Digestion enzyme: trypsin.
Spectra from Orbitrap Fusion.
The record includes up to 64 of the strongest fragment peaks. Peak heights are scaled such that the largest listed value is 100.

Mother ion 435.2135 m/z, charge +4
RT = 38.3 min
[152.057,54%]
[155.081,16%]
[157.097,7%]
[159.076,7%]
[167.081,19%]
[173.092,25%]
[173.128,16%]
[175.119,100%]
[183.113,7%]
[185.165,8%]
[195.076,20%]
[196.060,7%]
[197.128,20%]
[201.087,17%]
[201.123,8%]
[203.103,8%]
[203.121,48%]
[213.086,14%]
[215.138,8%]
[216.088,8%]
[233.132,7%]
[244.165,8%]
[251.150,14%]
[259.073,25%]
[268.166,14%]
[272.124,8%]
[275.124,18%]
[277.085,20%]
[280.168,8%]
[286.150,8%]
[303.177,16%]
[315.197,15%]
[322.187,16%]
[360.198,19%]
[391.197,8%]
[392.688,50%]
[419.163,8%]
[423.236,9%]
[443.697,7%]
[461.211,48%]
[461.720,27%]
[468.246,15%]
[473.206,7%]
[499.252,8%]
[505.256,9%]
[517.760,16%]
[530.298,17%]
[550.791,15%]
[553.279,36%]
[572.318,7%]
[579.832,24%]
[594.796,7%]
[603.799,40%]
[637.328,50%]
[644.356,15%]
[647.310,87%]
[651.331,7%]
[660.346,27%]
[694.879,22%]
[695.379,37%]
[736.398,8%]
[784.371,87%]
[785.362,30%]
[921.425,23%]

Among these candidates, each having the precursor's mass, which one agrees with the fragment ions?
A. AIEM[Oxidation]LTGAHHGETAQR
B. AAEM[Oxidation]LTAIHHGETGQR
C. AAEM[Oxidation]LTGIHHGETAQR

Candidate B.

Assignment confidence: 99%
What each peak is: TA-H2O internal at 155.081, TG internal at 159.076, TA internal at 173.092, y1 at 175.119, LT-H2O internal at 197.128, AE internal at 201.087, LT internal at 215.138, IH internal at 251.150, EM[Oxidation]-H2O internal at 259.073, b3 at 272.124, HH internal at 275.124, EM[Oxidation] internal at 277.085, y2-NH3 at 286.150, y2 at 303.177, AIH internal at 322.187, y3 at 360.198, y7 2+ at 392.688, b4 at 419.163, TAIH internal at 423.236, y8 2+ at 461.211, b5-CH4SO at 468.246, y9 2+ at 517.760, y10 2+ at 553.279, y11-H2O 2+ at 594.796, y11 2+ at 603.799, y6 at 647.310, y12-H2O 2+ at 651.331, y12 2+ at 660.346, y7 at 784.371, y8 at 921.425